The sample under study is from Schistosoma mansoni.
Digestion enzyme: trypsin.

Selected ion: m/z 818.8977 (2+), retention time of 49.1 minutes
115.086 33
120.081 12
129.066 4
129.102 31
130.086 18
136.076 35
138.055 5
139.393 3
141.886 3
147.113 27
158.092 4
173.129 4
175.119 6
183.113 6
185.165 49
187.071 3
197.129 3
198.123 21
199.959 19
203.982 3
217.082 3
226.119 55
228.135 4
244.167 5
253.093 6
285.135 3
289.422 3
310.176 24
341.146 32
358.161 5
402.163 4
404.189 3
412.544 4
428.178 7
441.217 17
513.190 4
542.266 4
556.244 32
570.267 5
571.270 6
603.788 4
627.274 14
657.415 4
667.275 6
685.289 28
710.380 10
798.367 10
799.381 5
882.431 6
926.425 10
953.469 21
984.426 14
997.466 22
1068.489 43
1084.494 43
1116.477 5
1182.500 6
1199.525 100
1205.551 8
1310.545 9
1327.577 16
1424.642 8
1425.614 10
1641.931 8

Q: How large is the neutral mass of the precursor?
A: Neutral mass: 1635.781 Da; formula: (m/z − 1.00728) × 2.

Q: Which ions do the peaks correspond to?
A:
mz,ion
147.113,y1
310.176,y2
441.217,y3
556.244,y4
685.289,y5
798.367,y6
926.425,y7
997.466,y8
1084.494,y9
1199.525,y10
1327.577,y11
1424.642,y12
129.102,y1-H2O
130.086,y1-NH3
667.275,y5-H2O
1182.500,y10-NH3
1310.545,y11-NH3
185.165,a2
197.129,internal VP
198.123,internal PQ-CO
226.119,internal PQ
341.146,internal PQD
358.161,internal LED
402.163,internal QDSA
428.178,internal PQDS
627.274,internal PQDSAQ
136.076,immonium Y

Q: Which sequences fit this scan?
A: LVPQDSAQLEDMYK
Est. probability: 0.99

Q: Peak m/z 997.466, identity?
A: Ion: y8. m/z: 997.466. Corresponds to the last 8 residues (AQLEDMYK), charge 1+.

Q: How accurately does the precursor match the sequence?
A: Calc. m/z 818.8980, error -0.4 ppm.

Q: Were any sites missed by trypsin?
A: None present.